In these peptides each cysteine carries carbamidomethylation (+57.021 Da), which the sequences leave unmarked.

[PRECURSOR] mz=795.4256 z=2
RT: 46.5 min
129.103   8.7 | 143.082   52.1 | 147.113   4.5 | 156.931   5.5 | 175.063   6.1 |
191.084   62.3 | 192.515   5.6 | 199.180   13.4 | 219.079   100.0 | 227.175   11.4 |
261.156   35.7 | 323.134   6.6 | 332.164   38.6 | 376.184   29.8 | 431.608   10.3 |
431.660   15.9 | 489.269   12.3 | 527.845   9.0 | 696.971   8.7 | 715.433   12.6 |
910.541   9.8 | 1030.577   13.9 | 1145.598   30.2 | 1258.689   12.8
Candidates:
1) SMILDSEVLLIDNK - 99%
Theoretical neutral mass: 1588.8382 Da | Error: -1.0 ppm | Matched intensity: 75% | Source protein: DNA ligase 3 (LIG3, P49916) | Species: Homo sapiens | Neutral mass: 1588.837 Da
Assigned peaks: 147.11 y1 +K | 261.16 y2 +N | 376.18 y3 +D | 489.27 y4 +I | 715.43 y6 +LL | 1030.58 y9 +SEV | 1145.60 y10 +D | 1258.69 y11 +L | 219.08 b2 +SM | 332.16 b3 +I | 129.10 y1-H2O | 191.08 a2 | 199.18 IL-CO internal | 227.18 IL internal

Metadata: organism=Homo sapiens. Fragmentation mode: HCD.